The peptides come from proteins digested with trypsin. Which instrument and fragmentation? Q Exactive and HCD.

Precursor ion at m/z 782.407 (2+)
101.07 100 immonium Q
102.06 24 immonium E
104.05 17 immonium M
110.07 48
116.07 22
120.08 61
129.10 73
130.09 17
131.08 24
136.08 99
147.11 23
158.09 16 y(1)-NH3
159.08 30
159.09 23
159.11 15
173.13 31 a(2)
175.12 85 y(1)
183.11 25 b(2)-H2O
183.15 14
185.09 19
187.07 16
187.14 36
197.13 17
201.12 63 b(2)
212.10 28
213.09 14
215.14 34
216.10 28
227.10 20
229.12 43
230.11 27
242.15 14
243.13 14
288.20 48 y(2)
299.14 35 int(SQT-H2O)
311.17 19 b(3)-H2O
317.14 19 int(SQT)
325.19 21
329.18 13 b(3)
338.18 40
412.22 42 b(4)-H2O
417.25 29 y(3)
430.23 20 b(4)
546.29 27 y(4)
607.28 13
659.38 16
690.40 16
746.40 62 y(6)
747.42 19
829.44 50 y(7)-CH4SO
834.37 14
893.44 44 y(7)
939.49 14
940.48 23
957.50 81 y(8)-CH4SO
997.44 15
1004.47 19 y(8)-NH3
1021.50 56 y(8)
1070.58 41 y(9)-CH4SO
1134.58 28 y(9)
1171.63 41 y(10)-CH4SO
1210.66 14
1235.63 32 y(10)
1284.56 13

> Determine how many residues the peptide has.
It contains 13 residues.

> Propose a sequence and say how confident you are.
* LSQTLQM(ox)SLEELR: 0.99

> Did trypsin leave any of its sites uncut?
No.